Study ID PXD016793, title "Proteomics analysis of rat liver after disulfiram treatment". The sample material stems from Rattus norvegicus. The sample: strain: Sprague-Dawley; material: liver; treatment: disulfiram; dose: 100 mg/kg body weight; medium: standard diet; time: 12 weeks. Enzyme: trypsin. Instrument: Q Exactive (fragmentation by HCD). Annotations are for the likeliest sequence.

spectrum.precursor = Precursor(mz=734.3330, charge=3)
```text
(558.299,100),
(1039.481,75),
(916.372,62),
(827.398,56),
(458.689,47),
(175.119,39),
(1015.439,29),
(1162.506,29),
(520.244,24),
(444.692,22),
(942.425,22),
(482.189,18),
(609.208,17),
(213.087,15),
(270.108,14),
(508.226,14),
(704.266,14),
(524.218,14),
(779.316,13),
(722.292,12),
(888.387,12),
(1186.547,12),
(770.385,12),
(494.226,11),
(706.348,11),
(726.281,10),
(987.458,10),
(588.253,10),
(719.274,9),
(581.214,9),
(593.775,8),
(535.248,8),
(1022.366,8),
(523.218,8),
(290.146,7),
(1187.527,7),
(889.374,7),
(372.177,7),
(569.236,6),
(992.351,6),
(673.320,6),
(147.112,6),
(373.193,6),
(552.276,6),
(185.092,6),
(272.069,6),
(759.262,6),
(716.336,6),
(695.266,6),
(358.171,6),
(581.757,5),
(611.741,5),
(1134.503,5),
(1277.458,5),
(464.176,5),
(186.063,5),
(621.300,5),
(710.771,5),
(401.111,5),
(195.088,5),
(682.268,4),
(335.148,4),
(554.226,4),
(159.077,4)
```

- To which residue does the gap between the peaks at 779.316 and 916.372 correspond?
  The residue matching the gap of 137.056 is histidine (H), residue mass 137.059.

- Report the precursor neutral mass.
  Evaluating 3 × (m/z − 1.00728) gives 2199.977 Da.

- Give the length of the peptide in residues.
  A total of 20 residues.

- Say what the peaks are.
  175.119 -> y1, 558.299 -> y5, 673.320 -> y6, 770.385 -> y7, 827.398 -> y8, 942.425 -> y9, 1039.481 -> y10, 520.244 -> y10²⁺, 1186.547 -> y11, 593.775 -> y11²⁺, 272.069 -> b2, 401.111 -> b3, 609.208 -> b5, 722.292 -> b6, 779.316 -> b7, 916.372 -> b8, 458.689 -> b8²⁺, 1015.439 -> b9, 508.226 -> b9²⁺, 1162.506 -> b10, 581.757 -> b10²⁺, 581.214 -> a5, 159.077 -> internal TG, 185.092 -> internal PD-CO, 195.088 -> internal GH, 213.087 -> internal PD, 270.108 -> internal PDG, 482.189 -> internal PDGPD

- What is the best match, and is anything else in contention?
  [-17.0265]-QC[+57.0215]EAHLGHVFPDGPDPTGQR
Chance of being right: 0.99

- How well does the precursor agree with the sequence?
  Expected m/z 734.3325; deviation +0.7 ppm.

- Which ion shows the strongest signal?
  At m/z 558.299: y5, corresponding to the last 5 residues (PTGQR), charge 1+.